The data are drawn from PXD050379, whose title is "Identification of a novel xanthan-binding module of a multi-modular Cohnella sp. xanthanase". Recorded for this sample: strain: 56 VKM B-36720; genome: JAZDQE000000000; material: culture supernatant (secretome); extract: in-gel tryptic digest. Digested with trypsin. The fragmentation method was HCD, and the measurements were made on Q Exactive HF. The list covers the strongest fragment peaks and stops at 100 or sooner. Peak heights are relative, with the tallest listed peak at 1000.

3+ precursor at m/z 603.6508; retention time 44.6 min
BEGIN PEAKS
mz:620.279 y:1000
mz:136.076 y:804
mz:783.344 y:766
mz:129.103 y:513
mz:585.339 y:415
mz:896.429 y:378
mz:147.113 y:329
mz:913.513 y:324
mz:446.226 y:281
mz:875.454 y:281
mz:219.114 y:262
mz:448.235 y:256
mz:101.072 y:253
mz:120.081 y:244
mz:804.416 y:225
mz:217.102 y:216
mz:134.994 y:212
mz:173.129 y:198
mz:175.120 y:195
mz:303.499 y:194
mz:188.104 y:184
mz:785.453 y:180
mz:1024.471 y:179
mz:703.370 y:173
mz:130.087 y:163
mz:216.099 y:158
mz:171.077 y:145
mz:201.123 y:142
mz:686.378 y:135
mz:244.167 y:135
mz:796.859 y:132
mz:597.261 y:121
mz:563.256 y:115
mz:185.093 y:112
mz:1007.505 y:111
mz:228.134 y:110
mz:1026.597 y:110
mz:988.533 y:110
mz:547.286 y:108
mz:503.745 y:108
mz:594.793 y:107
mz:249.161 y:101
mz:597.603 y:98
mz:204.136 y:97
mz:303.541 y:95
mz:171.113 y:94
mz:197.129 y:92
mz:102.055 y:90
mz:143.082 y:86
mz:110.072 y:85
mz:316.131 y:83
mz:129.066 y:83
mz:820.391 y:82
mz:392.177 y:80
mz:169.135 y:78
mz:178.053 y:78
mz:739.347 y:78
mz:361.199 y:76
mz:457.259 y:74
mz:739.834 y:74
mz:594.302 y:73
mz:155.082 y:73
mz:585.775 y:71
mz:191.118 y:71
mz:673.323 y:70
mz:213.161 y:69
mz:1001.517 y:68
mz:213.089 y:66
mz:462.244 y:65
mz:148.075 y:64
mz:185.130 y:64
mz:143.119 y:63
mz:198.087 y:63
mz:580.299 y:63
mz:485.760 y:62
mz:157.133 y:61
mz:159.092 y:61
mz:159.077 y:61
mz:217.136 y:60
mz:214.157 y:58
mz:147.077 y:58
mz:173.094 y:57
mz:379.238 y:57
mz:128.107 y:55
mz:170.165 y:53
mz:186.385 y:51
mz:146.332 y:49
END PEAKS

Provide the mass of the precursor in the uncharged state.
That works out to 1807.931 Da: (m/z − 1.00728) × 3.

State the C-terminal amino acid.
The residue is arginine (R).

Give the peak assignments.
175.120 (y(1)), 361.199 (y(2)), 448.235 (y(3)), 563.256 (y(4)), 620.279 (y(5)), 783.344 (y(6)), 392.177 (y(6)++), 896.429 (y(7)), 585.339 (b(6)), 686.378 (b(7)), 785.453 (b(8)), 913.513 (b(9)), 457.259 (b(9)++), 1026.597 (b(10)), 503.745 (y(8)-H2O++), 101.072 (immonium Q), 136.076 (immonium Y), 159.092 (immonium W)

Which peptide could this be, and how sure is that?
LKANGTTVQLYGDSWR
Probability correct: 99%

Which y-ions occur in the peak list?
y1, y2, y3, y4, y5, y6 and y7.